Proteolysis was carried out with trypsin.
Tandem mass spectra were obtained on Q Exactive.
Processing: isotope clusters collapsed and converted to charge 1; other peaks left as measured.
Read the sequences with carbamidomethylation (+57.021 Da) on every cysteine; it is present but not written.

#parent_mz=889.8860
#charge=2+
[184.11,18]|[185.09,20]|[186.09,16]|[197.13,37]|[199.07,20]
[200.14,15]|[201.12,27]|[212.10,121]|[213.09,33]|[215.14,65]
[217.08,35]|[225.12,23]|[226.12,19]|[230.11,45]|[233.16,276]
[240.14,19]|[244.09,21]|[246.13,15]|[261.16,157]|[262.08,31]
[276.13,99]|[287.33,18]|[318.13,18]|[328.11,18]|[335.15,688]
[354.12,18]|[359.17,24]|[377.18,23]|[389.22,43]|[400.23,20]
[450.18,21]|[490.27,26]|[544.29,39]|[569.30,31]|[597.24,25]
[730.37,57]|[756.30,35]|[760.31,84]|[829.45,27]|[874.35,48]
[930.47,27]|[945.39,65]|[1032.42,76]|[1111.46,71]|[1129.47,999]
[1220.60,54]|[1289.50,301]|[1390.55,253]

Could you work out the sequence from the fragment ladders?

Taking the precursor at m/z 889.8860 with its charge of 2+, we get a neutral mass of 1777.757 Da.

Beginning at water plus a proton (19.018), read the y ions from the C-terminus:
y2 335.15: +316.13 = a gap that fits C(+57.02) + R (order open)
y3 450.18: +115.03 = D
y4 597.24: +147.06 = F
y5 760.31: +163.07 = Y
y6 874.35: +114.04 = N
y7 945.39: +71.04 = A
y8 1032.42: +87.03 = S
y9 1129.47: +97.05 = P
y10 1289.50: +160.03 = C(+57.02)
y11 1390.55: +101.05 = T
MH+ exceeds the last y ion by 388.21, corresponding to an unresolved gap

From the N-terminus, the b series, with one proton (1.007) as its origin:
b2 261.16: +260.15 = a gap that fits F + L/I (order open)
b3 389.22: +128.06 = Q
b4 490.27: +101.05 = T

Sequence with mass gaps: (260.15 Da)QTCPSANYFD(316.13 Da).

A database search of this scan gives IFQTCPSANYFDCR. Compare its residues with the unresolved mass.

260.15: IF, 260.152 by calculation
316.13: C(+57.02)R, 316.132 by calculation
The whole peptide comes to 1777.755 Da, against 1777.757 measured.

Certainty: high, 99%
Labelled peaks: 185.09: internal PS, 186.09: internal AN, 212.10: internal QT-H2O, 230.11: internal QT, 233.16: a2, 261.16: b2, 262.08: internal TC, 276.13: internal FQ, 318.13: y2-NH3, 335.15: y2, 359.17: internal FQT-H2O, 377.18: internal FQT, 389.22: b3, 450.18: y3, 490.27: b4, 597.24: y4, 760.31: y5, 874.35: y6, 945.39: y7, 1032.42: y8, 1111.46: y9-H2O, 1129.47: y9, 1289.50: y10, 1390.55: y11